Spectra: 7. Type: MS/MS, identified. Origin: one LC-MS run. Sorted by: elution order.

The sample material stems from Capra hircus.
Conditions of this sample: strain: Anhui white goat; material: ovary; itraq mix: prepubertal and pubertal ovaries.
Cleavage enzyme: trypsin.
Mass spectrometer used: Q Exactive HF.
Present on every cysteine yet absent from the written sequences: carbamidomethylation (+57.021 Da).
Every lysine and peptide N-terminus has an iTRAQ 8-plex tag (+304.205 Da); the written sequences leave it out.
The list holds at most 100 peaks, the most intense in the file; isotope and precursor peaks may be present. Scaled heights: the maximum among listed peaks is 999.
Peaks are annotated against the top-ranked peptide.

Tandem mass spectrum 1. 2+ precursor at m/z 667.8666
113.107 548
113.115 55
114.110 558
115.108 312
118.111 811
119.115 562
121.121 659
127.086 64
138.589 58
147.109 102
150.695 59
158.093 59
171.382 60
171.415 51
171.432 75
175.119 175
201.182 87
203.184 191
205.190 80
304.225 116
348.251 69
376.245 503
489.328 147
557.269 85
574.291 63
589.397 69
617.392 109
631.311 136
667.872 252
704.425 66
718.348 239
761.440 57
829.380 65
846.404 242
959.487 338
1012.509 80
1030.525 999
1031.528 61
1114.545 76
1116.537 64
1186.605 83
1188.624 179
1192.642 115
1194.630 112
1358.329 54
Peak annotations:
113.107  reporter ion
113.115  reporter ion
114.110  reporter ion
115.108  reporter ion
118.111  reporter ion
119.115  reporter ion
121.121  reporter ion
158.093  y1-NH3
175.119  y1
348.251  a1
376.245  b1
489.328  b2
557.269  y5-NH3
574.291  y5
589.397  a3
617.392  b3
631.311  y6
667.872  precursor 2+
704.425  b4
718.348  y7
761.440  b5
829.380  y8-NH3
846.404  y8
959.487  y9
Proposed sequence: ALQSGPSQSR
Estimated confidence: secure
Could also be: none found
Order not shown by the fragments: P6-S9

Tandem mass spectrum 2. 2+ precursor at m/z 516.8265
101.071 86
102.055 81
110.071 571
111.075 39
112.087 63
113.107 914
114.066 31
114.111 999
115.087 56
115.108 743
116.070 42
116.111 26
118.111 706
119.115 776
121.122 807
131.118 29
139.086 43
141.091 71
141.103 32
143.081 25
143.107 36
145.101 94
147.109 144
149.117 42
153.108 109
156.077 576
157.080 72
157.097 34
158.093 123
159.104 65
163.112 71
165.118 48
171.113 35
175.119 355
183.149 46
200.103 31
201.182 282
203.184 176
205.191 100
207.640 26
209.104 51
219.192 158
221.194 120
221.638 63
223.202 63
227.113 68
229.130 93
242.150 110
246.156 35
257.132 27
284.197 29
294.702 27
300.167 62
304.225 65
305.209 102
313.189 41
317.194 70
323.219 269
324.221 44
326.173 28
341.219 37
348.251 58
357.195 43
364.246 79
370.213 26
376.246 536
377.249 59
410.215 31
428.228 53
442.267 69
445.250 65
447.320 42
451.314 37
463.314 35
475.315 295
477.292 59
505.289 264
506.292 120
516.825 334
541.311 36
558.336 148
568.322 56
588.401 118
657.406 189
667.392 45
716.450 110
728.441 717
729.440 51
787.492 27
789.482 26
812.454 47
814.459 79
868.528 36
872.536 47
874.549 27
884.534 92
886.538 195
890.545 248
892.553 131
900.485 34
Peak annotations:
101.071  Imm-Q
112.087  Imm-R-NH3
113.107  reporter ion
114.111  reporter ion
115.108  reporter ion
116.111  reporter ion
118.111  reporter ion
119.115  reporter ion
121.122  reporter ion
158.093  y1-NH3
175.119  y1
229.130  y2-NH3
246.156  y2
300.167  y3-NH3
313.189  int LQA
317.194  y3
341.219  int VLQ
348.251  a1
376.246  b1
377.249  b1 isotope
428.228  y4-NH3
445.250  y4
447.320  a2
475.315  b2
516.825  precursor 2+
541.311  y5-NH3
558.336  y5
588.401  b3
657.406  y6
716.450  b4
787.492  b5
Proposed sequence: AVLQAAR
Estimated confidence: secure
Could also be: none found
Order not shown by the fragments: none

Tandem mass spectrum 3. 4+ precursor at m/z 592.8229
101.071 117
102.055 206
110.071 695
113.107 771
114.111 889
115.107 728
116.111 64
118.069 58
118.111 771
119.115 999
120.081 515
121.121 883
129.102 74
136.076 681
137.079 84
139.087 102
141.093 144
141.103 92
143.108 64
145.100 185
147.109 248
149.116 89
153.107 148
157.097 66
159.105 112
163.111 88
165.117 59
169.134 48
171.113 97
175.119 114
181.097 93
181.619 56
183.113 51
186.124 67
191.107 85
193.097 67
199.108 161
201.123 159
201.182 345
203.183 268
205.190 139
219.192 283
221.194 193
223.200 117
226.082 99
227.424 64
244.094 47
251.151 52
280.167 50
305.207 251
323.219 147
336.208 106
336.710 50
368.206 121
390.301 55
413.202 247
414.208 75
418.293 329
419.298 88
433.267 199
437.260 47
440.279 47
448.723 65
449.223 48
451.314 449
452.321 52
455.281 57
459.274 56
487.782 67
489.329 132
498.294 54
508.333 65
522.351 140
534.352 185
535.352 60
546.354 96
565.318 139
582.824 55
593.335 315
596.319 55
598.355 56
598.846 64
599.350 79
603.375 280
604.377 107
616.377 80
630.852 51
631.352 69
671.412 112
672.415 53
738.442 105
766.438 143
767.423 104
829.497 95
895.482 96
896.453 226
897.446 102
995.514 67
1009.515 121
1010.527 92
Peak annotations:
102.055  Imm-E
110.071  Imm-H
113.107  reporter ion
114.111  reporter ion
115.107  reporter ion
116.111  reporter ion
118.111  reporter ion
119.115  reporter ion
121.121  reporter ion
136.076  Imm-Y
137.079  Imm-Y isotope
336.208  y3-CH4SO 2+
336.710  y3-CH4SO 2+ isotope
368.206  y3 2+
390.301  a1
413.202  int PTVD
414.208  int PTVD isotope
418.293  b1
419.298  b1 isotope
451.314  y1
452.321  y1 isotope
489.329  b2
534.352  y2-CH4SO
535.352  y2-CH4SO isotope
546.354  b3
598.355  y2
598.846  y8-CH4SO 2+
599.350  y8-CH4SO 2+ isotope
603.375  b4
604.377  b4 isotope
630.852  y8 2+
631.352  y8 2+ isotope
671.412  y3-CH4SO
672.415  y3-CH4SO isotope
738.442  a5
766.438  b5
895.482  b6
1009.515  b7
1010.527  b7 isotope
Proposed sequence: LAGGYENVPTVDIHM(ox)K
Estimated confidence: secure
Could also be: none found
Order not shown by the fragments: P9-I13

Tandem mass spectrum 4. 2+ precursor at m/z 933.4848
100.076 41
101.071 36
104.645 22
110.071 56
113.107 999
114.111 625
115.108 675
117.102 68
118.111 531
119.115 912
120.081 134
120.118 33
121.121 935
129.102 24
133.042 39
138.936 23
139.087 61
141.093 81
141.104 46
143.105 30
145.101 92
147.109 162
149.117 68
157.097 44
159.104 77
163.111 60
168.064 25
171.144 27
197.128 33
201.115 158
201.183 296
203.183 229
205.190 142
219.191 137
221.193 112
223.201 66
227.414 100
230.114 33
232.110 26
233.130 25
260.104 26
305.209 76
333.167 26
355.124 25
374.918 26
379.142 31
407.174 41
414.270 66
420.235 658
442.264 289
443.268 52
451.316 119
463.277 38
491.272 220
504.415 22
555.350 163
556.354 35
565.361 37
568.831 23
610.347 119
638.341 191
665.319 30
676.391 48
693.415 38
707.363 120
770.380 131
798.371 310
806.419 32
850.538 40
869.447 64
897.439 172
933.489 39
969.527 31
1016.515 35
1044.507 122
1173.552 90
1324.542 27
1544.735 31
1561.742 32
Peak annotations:
101.071  Imm-Q
113.107  reporter ion
114.111  reporter ion
115.108  reporter ion
117.102  reporter ion
118.111  reporter ion
119.115  reporter ion
120.118  reporter ion
121.121  reporter ion
133.042  Imm-C(cam)
305.209  cleaved tag
379.142  int AFC
407.174  int FCV
420.235  b1
451.316  y1
463.277  a2
491.272  b2
565.361  y2
610.347  a3
638.341  b3
676.391  y3-NH3
693.415  y3
770.380  a4
798.371  b4
869.447  a5
897.439  b5
933.489  precursor 2+
969.527  y5
1016.515  a6
1044.507  b6
1173.552  b7
Proposed sequence: DAFCVFEQNK
Estimated confidence: secure
Could also be: none found
Order not shown by the fragments: none

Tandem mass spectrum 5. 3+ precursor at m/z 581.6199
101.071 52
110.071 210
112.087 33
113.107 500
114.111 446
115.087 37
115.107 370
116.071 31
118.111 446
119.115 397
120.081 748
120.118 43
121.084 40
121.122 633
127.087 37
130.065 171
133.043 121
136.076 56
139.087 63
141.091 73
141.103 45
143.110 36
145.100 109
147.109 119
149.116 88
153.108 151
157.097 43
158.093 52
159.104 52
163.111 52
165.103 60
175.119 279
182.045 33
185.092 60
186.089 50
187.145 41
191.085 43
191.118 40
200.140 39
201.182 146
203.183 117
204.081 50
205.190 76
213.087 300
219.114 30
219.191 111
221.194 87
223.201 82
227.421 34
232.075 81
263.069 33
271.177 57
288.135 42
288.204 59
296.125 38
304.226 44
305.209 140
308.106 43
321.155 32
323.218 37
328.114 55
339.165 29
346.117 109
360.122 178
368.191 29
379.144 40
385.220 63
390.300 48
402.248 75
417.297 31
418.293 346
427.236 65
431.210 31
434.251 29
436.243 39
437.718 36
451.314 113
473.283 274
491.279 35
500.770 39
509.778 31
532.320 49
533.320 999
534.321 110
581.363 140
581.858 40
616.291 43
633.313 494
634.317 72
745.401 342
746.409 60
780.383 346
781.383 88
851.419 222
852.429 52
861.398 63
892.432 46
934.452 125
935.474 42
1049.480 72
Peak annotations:
112.087  Imm-R-NH3
113.107  reporter ion
114.111  reporter ion
115.107  reporter ion
118.111  reporter ion
119.115  reporter ion
120.118  reporter ion
121.122  reporter ion
133.043  Imm-C(cam)
158.093  y1-NH3
175.119  y1
185.092  int DP-CO
186.089  int AN
191.118  int AF-CO
204.081  int CA-CO
213.087  int DP
219.114  int AF
232.075  int CA
263.069  int DM(ox)
271.177  y2-NH3
288.204  y2
308.106  int FC
328.114  int DPD
346.117  int CAN
360.122  int PDM(ox)
379.144  int AFC
385.220  y3-NH3
390.300  a1
402.248  y3
418.293  b1
473.283  y4
533.320  b2
534.321  b2 isotope
616.291  y5-NH3
633.313  y5
634.317  y5 isotope
745.401  b4
746.409  b4 isotope
780.383  y6
781.383  y6 isotope
851.419  y7
852.429  y7 isotope
892.432  b5
934.452  y8-CH4SO
1049.480  y9-CH4SO
Proposed sequence: LDPDM(ox)AFCANIR
Estimated confidence: secure
Could also be: none found
Order not shown by the fragments: P3-D4

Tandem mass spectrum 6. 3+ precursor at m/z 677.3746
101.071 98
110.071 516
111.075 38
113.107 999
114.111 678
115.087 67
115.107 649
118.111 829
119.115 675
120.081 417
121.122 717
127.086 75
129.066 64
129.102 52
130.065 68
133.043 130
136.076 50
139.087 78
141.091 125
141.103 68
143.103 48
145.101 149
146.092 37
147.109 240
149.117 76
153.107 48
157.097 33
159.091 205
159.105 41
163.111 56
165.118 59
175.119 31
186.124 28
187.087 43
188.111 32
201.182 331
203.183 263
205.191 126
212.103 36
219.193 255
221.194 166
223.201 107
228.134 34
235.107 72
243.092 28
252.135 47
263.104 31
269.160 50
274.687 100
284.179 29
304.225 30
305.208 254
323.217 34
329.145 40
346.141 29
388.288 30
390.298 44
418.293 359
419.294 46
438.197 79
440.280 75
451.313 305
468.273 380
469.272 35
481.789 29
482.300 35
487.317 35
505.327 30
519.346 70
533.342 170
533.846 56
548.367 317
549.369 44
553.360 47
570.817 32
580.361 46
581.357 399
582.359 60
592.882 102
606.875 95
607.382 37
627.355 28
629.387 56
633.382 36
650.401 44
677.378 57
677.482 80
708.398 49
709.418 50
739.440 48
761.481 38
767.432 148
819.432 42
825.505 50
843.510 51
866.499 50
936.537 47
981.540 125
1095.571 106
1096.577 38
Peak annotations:
101.071  Imm-Q
113.107  reporter ion
114.111  reporter ion
115.107  reporter ion
118.111  reporter ion
119.115  reporter ion
121.122  reporter ion
133.043  Imm-C(cam)
136.076  Imm-Y
159.091  Imm-W
274.687  y2 2+
305.208  cleaved tag
329.145  int VDN
440.280  a1
451.313  y1
468.273  b1
469.272  b1 isotope
548.367  y2
549.369  y2 isotope
553.360  a2
581.357  b2
582.359  b2 isotope
708.398  y3
739.440  a3
767.432  b3
819.432  y4-NH3
866.499  b4
981.540  b5
1095.571  b6
1096.577  b6 isotope
Proposed sequence: YIWVDNVQCPK
Estimated confidence: probable
Could also be: none found
Order not shown by the fragments: V7-Q8

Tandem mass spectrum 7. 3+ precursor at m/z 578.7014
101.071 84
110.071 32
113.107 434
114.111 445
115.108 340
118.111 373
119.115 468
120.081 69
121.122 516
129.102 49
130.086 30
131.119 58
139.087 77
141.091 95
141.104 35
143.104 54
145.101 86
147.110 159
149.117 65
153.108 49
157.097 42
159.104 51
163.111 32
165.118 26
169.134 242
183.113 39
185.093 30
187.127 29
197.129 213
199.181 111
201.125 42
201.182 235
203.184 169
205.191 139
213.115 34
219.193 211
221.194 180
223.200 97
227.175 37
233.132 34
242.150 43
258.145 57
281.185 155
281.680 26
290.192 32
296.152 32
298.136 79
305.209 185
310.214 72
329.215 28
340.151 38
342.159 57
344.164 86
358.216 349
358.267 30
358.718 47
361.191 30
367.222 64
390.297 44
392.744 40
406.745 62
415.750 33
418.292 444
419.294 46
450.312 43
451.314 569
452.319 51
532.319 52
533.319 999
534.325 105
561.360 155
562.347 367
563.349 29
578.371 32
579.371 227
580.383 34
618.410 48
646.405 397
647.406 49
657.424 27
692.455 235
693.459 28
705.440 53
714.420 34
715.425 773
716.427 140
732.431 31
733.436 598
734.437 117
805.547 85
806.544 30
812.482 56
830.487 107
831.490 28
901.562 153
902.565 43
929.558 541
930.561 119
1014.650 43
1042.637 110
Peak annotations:
101.071  Imm-Q
113.107  reporter ion
114.111  reporter ion
115.108  reporter ion
118.111  reporter ion
119.115  reporter ion
121.122  reporter ion
169.134  int PV-CO
197.129  int PV
199.181  int LL-CO
227.175  int LL
242.150  int LQ
281.680  y2-NH3 2+
290.192  y2 2+
305.209  cleaved tag
390.297  a1
418.292  b1
419.294  b1 isotope
451.314  y1
452.319  y1 isotope
533.319  b2
534.325  b2 isotope
561.360  y2-H2O
562.347  y2-NH3
563.349  y2-NH3 isotope
618.410  a3
646.405  b3
647.406  b3 isotope
692.455  y3
693.459  y3 isotope
705.440  a4
715.425  b4-H2O
716.427  b4-H2O isotope
733.436  b4
734.437  b4 isotope
805.547  y4
806.544  y4 isotope
812.482  b5-H2O
830.487  b5
831.490  b5 isotope
901.562  a6
902.565  a6 isotope
929.558  b6
930.561  b6 isotope
1014.650  a7
1042.637  b7
Proposed sequence: IDISPVLLQK
Estimated confidence: secure
Could also be: none found
Order not shown by the fragments: none